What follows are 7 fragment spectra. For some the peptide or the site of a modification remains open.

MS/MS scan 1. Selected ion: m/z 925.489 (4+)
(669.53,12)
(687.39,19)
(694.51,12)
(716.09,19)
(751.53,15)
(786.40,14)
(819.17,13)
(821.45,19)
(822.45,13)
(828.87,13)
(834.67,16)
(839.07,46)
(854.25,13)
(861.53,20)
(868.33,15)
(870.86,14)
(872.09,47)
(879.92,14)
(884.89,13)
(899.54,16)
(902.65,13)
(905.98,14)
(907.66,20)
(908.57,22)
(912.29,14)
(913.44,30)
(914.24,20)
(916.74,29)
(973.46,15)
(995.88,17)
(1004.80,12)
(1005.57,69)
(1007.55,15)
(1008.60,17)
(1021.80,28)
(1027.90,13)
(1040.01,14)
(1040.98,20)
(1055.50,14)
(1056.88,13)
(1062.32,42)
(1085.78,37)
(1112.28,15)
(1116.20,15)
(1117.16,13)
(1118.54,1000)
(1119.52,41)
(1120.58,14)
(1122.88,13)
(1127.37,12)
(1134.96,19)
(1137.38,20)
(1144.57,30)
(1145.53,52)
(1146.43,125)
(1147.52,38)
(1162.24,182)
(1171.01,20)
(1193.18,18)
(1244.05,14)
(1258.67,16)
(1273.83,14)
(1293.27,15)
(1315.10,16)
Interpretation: unknown
Precursor neutral mass: 3697.927 Da

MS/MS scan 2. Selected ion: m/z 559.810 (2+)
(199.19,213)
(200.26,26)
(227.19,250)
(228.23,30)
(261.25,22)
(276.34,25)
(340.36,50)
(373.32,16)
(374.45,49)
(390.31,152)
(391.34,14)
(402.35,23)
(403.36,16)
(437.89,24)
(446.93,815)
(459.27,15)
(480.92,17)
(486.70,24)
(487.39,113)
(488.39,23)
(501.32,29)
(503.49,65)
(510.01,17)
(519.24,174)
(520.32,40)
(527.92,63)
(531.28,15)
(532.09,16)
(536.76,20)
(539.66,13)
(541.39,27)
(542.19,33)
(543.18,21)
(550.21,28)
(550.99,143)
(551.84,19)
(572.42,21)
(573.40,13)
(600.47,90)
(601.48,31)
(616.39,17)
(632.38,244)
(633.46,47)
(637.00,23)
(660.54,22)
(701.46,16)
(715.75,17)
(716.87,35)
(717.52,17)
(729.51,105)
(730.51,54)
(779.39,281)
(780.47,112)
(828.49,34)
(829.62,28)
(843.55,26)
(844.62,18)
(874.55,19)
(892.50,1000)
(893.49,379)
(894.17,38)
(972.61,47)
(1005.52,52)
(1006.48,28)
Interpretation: LLM(+15.99)EENLIK (probable, 90%)
Modifications: oxidation on M3
Formula: C49H87N11O16S
Monoisotopic mass: 1117.6053 Da
Bond coverage: 5 of 8
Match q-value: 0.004
Precursor neutral mass: 1117.605 Da
Residues the ladder does not order: M3-E5
Assignments: 199.19 (a2), 227.19 (b2), 373.32 (y3), 446.93 (y7^2+), 487.39 (y4), 488.39 (y4 M+1), 550.99 (prec-18^2+), 632.38 (b5), 633.46 (b5 M+1), 729.51 (b6-17), 730.51 (b6-17 M+1), 892.50 (y7), 893.49 (y7 M+1), 972.61 (b8), 1005.52 (y8), 1006.48 (y8 M+1)

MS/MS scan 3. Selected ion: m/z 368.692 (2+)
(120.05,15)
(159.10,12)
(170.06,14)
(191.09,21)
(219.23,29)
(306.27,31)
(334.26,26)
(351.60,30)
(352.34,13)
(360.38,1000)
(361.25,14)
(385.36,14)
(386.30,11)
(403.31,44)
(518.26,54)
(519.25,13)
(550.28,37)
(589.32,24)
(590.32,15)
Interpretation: MSRGSAK (uncertain, 60%)
Precursor neutral mass: 735.369 Da
Assignments: 191.09 (a2), 219.23 (b2), 518.26 (y5)

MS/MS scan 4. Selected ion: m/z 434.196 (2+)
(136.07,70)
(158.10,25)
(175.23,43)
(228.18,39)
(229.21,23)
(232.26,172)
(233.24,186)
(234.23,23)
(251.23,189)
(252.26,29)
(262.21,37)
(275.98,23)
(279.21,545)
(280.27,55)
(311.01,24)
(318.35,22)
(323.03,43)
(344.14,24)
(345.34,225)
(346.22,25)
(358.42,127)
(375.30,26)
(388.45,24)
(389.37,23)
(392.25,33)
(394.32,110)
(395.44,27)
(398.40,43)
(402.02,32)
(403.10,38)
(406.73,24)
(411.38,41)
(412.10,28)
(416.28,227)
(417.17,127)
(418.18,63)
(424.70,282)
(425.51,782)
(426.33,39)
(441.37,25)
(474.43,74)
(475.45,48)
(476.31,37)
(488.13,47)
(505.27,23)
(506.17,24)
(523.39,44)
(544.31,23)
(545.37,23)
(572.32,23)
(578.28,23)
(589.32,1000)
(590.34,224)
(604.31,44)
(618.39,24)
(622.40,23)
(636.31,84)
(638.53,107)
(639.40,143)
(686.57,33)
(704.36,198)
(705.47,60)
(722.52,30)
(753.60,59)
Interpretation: YDEDLGR (favoured, 65%)
Precursor neutral mass: 866.377 Da
Assignments: 175.23 (y1), 232.26 (y2), 251.23 (a2), 279.21 (b2), 345.34 (y3), 425.51 (prec-18^2+), 505.27 (b4-18), 523.39 (b4), 572.32 (y5-17), 589.32 (y5), 590.34 (y5 M+1), 618.39 (b5-18), 636.31 (b5), 704.36 (y6), 705.47 (y6 M+1)

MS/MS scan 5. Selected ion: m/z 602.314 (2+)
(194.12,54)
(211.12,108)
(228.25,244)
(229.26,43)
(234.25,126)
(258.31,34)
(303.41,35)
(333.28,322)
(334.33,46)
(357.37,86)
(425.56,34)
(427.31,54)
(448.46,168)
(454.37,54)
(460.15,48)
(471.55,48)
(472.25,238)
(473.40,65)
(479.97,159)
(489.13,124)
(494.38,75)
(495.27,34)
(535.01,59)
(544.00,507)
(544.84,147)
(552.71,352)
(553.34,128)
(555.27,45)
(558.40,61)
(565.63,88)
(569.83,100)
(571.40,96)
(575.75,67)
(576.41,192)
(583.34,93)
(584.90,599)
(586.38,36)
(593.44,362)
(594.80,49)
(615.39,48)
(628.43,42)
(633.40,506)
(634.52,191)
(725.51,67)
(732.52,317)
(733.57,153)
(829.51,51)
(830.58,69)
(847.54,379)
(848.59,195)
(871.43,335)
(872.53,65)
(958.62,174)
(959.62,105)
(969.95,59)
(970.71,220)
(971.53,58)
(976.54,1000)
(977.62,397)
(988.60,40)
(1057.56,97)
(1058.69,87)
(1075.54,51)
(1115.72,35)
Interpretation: DIQQSLADVSK (favoured, 75%)
Precursor neutral mass: 1202.613 Da
Assignments: 211.12 (b2-18), 234.25 (y2), 333.28 (y3), 357.37 (b3), 448.46 (y4), 555.27 (b5-17), 593.44 (prec-18^2+), 615.39 (y6-17), 829.51 (y8-18), 830.58 (y8-17), 847.54 (y8), 848.59 (y8 M+1), 871.43 (b8), 872.53 (b8 M+1), 958.62 (y9-17), 959.62 (y9-17 M+1), 970.71 (b9), 971.53 (b9 M+1), 1057.56 (b10)

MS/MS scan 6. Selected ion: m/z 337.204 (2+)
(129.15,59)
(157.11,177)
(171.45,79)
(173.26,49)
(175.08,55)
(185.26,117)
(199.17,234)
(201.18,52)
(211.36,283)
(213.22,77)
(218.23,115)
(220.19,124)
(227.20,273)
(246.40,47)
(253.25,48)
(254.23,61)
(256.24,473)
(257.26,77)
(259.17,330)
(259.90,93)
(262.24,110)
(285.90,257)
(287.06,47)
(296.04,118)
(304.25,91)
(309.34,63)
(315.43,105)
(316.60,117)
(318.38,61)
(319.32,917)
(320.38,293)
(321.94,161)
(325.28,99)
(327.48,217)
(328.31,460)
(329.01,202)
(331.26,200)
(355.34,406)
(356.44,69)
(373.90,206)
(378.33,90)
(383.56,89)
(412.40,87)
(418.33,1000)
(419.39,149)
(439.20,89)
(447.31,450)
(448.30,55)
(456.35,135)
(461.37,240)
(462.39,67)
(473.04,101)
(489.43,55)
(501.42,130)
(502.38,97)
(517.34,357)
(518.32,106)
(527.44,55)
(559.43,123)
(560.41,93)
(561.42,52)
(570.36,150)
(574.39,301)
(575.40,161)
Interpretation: IAAVGSR (favoured, 80%)
Precursor neutral mass: 672.393 Da
Assignments: 157.11 (a2 or y1-18), 175.08 (y1), 185.26 (b2), 256.24 (b3), 262.24 (y2), 319.32 (y3), 328.31 (prec-18^2+), 355.34 (b4), 356.44 (b4 M+1), 412.40 (b5), 418.33 (y4), 419.39 (y4 M+1), 489.43 (y5)

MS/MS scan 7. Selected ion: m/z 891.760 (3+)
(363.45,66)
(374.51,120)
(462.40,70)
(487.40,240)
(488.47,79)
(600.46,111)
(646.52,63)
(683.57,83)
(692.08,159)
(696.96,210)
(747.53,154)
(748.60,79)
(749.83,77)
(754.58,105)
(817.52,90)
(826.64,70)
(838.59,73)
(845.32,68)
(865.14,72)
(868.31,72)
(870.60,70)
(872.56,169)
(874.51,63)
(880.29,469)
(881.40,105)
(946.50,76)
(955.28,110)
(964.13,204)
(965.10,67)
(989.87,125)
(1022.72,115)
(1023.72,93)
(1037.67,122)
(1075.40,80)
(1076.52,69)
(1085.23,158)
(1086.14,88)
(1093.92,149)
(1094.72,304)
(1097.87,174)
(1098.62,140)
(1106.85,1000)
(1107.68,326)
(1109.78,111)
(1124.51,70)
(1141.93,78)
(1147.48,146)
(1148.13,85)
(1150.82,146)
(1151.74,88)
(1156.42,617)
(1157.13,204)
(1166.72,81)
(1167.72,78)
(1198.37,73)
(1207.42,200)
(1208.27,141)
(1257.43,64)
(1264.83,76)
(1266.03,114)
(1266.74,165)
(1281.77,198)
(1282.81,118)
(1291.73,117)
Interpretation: unknown
Precursor neutral mass: 2672.258 Da

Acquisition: Protease used: trypsin. Fragments were measured at unit resolution, so match them within 0.5 m/z.